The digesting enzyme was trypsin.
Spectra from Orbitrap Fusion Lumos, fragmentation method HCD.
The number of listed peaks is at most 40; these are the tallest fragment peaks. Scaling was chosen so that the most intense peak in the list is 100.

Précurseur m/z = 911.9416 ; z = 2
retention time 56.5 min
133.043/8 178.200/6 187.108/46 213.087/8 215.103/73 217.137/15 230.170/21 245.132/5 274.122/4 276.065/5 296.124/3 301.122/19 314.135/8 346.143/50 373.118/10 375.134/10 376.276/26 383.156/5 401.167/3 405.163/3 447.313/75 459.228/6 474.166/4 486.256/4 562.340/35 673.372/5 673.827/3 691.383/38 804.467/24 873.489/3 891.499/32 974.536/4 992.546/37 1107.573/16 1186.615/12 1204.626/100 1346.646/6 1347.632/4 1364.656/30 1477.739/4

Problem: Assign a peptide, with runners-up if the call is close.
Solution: DVMIC(cam)PDTSLEDAK(tmt)
Chance of being right: 99%

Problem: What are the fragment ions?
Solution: 1204.626: y(9), 447.313: y(2), 215.103: b(2), 346.143: b(3), 187.108: a(2), 691.383: y(4), 992.546: y(7), 562.340: y(3), 891.499: y(6), 1364.656: y(10), 376.276: y(1), 804.467: y(5), 230.170: tag ion, 1107.573: y(8), 217.137: int. MI-CO, 1186.615: y(9)-H2O, 373.118: int. C(cam)PD, 213.087: int. PD, 133.043: immonium C(cam), 314.135: int. PDT, 459.228: b(4), 1346.646: y(10)-H2O, 673.372: y(4)-H2O, 245.132: int. MI, 974.536: y(7)-H2O, 1347.632: y(10)-NH3, 1477.739: y(11), 474.166: int. C(cam)PDT, 274.122: int. IC(cam), 405.163: int. MIC(cam), 673.827: y(10)-H2O^2+, 296.124: int. PDT-H2O, 873.489: y(6)-H2O, 401.167: int. PDTS

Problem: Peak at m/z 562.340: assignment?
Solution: mz=562.340; ion=y(3); description=the last 3 residues (DAK), charge 1+